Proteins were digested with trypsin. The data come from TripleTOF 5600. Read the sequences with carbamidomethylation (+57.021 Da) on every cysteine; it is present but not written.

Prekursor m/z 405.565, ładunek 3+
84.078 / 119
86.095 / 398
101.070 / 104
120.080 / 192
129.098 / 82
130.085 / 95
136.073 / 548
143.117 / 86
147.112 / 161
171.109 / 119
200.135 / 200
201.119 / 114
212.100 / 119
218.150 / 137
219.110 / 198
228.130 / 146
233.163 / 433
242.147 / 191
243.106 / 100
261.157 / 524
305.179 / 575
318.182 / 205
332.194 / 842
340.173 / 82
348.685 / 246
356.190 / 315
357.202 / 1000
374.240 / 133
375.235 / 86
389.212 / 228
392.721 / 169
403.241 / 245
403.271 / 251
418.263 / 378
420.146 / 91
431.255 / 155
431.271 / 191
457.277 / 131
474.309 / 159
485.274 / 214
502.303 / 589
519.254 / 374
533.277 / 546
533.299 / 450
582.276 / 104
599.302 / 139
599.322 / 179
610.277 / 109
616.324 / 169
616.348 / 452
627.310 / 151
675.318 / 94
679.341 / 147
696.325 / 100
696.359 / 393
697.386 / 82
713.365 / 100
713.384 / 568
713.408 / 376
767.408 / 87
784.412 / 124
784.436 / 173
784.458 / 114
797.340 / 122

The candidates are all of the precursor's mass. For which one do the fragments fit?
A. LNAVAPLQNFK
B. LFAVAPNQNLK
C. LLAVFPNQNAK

LFAVAPNQNLK, candidate B. b and y ions matched in the spectrum: 1 for A, 12 for B and 3 for C.

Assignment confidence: firm, 99%
Peaks accounted for: imm(L/I) 86.10; imm(Q) 101.07; imm(F) 120.08; y1-NH3 130.09; y1 147.11; a2 233.16; b2 261.16; int. FAV 318.18; b3 332.19; y6-NH3^2 348.69; y6^2 357.20; y3 374.24; y7^2 392.72; a4 403.27; b4 431.27; a5 474.31; y4-NH3 485.27; b5 502.30; y5-NH3 599.32; y5 616.35; b7-NH3 696.36; y6 713.38; b7 713.41; y7-NH3 767.41; y7 784.44